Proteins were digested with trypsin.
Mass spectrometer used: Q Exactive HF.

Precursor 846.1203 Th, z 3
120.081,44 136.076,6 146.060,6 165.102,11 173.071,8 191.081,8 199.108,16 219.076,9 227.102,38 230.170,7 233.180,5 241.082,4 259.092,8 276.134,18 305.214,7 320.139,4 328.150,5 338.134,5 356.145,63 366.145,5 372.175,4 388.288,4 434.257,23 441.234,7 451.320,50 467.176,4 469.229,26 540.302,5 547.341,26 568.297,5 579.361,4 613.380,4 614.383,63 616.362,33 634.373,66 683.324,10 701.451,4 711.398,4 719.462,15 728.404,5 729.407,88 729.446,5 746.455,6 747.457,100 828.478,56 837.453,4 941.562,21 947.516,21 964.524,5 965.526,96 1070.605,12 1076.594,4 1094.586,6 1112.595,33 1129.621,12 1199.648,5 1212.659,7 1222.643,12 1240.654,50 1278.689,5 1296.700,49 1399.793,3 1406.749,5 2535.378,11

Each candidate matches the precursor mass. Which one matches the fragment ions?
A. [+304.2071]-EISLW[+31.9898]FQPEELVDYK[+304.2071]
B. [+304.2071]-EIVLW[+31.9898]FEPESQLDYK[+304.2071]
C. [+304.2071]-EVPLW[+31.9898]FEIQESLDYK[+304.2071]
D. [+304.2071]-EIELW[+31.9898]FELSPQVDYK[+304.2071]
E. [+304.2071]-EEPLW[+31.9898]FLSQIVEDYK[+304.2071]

Pick A, [+304.2071]-EISLW[+31.9898]FQPEELVDYK[+304.2071]. Per candidate, the matched b and y ions number 15 for A, 5 for B, 4 for C, 6 for D and 5 for E.

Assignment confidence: highly likely, 90%
Matched peaks:
m/z 120.081: immonium F
m/z 136.076: immonium Y
m/z 199.108: internal PE-CO
m/z 227.102: internal PE
m/z 241.082: internal EE-H2O
m/z 259.092: internal EE
m/z 276.134: internal FQ
m/z 305.214: tag ion
m/z 338.134: internal PEE-H2O
m/z 356.145: internal PEE
m/z 366.145: internal W[+31.9898]F
m/z 372.175: internal EEL
m/z 434.257: b1
m/z 451.320: y1
m/z 469.229: internal PEEL
m/z 547.341: b2
m/z 568.297: internal PEELV
m/z 614.383: y2
m/z 616.362: b3-H2O
m/z 634.373: b3
m/z 683.324: internal PEELVD
m/z 711.398: y3-H2O
m/z 719.462: a4
m/z 729.407: y3
m/z 729.446: b4-H2O
m/z 747.457: b4
m/z 828.478: y4
m/z 941.562: y5
m/z 947.516: b5-H2O
m/z 965.526: b5
m/z 1070.605: y6
m/z 1094.586: b6-H2O
m/z 1112.595: b6
m/z 1199.648: y7
m/z 1212.659: a7
m/z 1222.643: b7-H2O
m/z 1240.654: b7
m/z 1278.689: y8-H2O
m/z 1296.700: y8
m/z 1406.749: y9-H2O